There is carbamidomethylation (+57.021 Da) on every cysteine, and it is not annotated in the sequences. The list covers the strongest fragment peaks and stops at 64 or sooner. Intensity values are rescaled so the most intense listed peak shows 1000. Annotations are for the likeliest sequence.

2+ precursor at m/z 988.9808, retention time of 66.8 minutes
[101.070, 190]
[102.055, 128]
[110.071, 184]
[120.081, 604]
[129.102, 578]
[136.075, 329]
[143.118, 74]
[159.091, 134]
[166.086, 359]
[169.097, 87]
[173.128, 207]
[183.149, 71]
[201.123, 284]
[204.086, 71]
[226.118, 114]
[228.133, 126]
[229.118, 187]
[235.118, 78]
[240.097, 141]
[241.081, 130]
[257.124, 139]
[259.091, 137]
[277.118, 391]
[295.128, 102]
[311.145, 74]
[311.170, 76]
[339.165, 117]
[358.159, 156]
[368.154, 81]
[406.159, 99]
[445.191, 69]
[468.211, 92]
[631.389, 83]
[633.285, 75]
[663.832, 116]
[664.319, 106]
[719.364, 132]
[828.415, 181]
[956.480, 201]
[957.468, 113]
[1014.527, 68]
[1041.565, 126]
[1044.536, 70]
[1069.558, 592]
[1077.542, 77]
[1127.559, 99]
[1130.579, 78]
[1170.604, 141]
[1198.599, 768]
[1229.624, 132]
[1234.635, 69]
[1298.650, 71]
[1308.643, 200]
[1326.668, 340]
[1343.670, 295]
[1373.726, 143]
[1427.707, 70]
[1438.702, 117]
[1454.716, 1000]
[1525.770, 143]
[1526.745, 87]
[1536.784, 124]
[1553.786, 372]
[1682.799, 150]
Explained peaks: 101.070 (imm. Q), 102.055 (imm. E), 120.081 (imm. F), 166.086 (y1), 173.128 (a2), 201.123 (b2), 228.133 (internal LN), 229.118 (internal DL), 241.081 (internal EE-H2O), 257.124 (internal QQ), 259.091 (internal EE), 277.118 (y2-H2O), 295.128 (y2), 358.159 (internal LED), 406.159 (y3-H2O), 445.191 (b4), 633.285 (y5-H2O), 663.832 (b11++), 828.415 (b7), 956.480 (b8), 1041.565 (a9), 1069.558 (b9), 1170.604 (a10), 1198.599 (b10), 1308.643 (b11-H2O), 1326.668 (b11), 1454.716 (b12), 1553.786 (b13)
Candidates, best first:
* SLEDLNRQLEQQVEEF | 99%
Calculated monoisotopic mass: 1975.9487 Da
Precursor mass error: -0.8 ppm
Bonds covered: 11 of 15
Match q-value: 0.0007
Protein: Apolipoprotein A-IV (Apoa4, P06728)
Protein positions: 288-303

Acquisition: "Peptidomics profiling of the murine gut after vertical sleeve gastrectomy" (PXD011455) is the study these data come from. The sample is from Mus musculus. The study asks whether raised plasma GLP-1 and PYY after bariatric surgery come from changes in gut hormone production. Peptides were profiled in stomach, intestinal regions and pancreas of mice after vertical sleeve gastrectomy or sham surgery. Sample conditions: extract: 80% acetonitrile supernatant, HLB solid phase extraction, reduced and alkylated peptides. The experiment did not involve protease digestion of the sample. Data were collected on Q Exactive.